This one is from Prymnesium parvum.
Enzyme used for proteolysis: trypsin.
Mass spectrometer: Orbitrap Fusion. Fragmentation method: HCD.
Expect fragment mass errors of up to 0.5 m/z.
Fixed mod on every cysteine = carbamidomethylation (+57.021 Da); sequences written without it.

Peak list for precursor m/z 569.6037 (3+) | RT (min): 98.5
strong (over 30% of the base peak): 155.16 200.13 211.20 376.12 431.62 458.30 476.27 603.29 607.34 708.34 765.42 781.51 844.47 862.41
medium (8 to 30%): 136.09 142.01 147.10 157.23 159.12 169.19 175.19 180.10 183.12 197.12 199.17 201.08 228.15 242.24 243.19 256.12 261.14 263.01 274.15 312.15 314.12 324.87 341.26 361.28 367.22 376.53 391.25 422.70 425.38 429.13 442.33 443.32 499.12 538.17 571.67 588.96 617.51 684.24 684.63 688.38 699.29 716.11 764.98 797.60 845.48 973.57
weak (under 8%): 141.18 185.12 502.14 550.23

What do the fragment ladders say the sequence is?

With a charge of 3+, the precursor at m/z 569.6037 amounts to 1705.789 Da as a neutral molecule.

We read the y series from the C-terminus, starting from water plus a proton (19.018):
y1 175.19: +156.17 = R
y2 274.15: +98.96 = V
y3 361.28: +87.13 = S
y4 476.27: +114.99 = D
y5 607.34: +131.07 = M
y6 708.34: +101.00 = T
y7 765.42: +57.08 = G
y8 862.41: +96.99 = P
Taking the last y ion from MH+ leaves 844.39 = a gap of unknown composition

b ions in order from the N-terminus, measured from a proton (1.007):
b2 228.15: +227.14 = a gap that fits A + R, or K/Q + V, or L/I + N (order open)
b3 341.26: +113.11 = L/I
b5 603.29: +262.03 = a gap that fits D + F, or D + M(+15.99), or M + M, or V + Y (order open)

Given the precursor mass, the b ion at 603.29 and the y ion at 862.41 break bonds that are 242.10 apart: a gap that fits E + L/I, or K/Q + N (order open)

Putting the steps together: [gap 227.14]L[gap 262.03][gap 242.10]PGTMDSVR. This is not a full sequence. Each L may be isoleucine.

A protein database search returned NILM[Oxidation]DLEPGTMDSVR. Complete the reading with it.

227.14 = NI (calculated 227.127)
262.03 = M[Oxidation]D (calculated 262.062)
242.10 = LE (calculated 242.127)
The peptide's calculated mass is 1705.802 Da.

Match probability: 99%
Assigned peaks: 862.41 [y8] | 765.42 [y7] | 458.30 [y4-H2O] | 200.13 [a2] | 603.29 [b5] | 476.27 [y4] | 607.34 [y5] | 431.62 [y8^2] | 708.34 [y6] | 175.19 [y1] | 228.15 [b2] | 361.28 [y3] | 341.26 [b3] | 688.38 [a6] | 274.15 [y2]